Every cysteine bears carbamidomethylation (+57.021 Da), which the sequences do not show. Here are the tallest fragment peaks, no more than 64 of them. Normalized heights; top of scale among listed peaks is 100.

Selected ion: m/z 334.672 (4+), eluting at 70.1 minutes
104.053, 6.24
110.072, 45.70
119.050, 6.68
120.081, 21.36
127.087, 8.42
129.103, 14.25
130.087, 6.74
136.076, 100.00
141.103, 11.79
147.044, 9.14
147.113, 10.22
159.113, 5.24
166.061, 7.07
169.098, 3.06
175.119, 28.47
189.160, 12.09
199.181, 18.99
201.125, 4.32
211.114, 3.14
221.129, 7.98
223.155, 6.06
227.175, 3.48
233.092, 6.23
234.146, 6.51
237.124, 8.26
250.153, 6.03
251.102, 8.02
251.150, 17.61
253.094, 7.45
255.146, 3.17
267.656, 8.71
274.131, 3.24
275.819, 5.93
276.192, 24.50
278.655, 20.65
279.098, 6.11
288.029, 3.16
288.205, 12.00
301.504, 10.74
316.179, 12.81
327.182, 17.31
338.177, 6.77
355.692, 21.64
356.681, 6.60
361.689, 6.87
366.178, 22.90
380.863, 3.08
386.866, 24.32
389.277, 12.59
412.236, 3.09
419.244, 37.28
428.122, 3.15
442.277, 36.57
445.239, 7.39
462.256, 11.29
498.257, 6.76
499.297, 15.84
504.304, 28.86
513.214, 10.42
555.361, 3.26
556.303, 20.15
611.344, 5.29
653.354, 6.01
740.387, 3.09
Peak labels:
y1+ 175.12
y2+ 288.21
y3+ 419.24
y4+ 556.30
y4++ 278.66
y5+ 653.35
y5++ 327.18
y6++ 355.69
y7++ 412.24
b2+ 251.15
b3+ 366.18
b4+ 513.21
a2+ 223.16
imm(M) 104.05
imm(H) 110.07
Peptide: LHDM(+15.99)LGPHMLR
Confidence: almost certain
Calculated monoisotopic mass: 1334.6587 Da
Explained intensity: 33%
Bond coverage: 9 of 10
Residues the ladder does not order: L1-H2

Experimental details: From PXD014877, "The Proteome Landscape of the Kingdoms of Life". Enzyme: trypsin. Mass spectrometer Q Exactive, fragmentation HCD.